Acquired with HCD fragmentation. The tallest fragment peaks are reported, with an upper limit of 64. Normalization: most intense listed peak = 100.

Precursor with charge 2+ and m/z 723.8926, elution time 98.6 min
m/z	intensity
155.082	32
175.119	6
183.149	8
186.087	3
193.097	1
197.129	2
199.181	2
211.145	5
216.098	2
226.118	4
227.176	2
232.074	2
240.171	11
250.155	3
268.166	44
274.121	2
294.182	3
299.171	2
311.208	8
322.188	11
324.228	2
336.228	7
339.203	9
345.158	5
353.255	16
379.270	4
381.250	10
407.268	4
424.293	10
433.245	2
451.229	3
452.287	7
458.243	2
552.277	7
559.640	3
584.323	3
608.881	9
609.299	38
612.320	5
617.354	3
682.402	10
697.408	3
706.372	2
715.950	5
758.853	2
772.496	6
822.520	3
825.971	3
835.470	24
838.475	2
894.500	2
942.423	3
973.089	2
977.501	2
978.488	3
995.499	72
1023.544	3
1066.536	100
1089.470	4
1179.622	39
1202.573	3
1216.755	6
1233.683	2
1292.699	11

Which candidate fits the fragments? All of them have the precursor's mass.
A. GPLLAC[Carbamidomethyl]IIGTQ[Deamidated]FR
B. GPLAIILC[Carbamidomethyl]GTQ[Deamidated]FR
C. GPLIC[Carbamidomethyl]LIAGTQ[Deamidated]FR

Best fit: A
Ion types: b and y; matched: 15 for A, 13 for B and 12 for C.

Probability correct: 99%
Peak labels:
m/z 1066.536: y9
m/z 995.499: y8
m/z 268.166: b3
m/z 1179.622: y10
m/z 609.299: y5
m/z 155.082: b2
m/z 835.470: y7
m/z 353.255: a4
m/z 1292.699: y11
m/z 240.171: a3
m/z 322.188: y2
m/z 424.293: a5
m/z 381.250: b4
m/z 183.149: internal PL-CO
m/z 452.287: b5
m/z 552.277: y4
m/z 175.119: y1
m/z 612.320: b6
m/z 211.145: internal PL
m/z 345.158: internal LAC[Carbamidomethyl]
m/z 451.229: y3
m/z 250.155: b3-H2O
m/z 584.323: a6
m/z 458.243: internal LLAC[Carbamidomethyl]
m/z 199.181: internal LL-CO
m/z 324.228: internal PLL
m/z 274.121: internal C[Carbamidomethyl]I
m/z 227.176: internal LL
m/z 232.074: internal AC[Carbamidomethyl]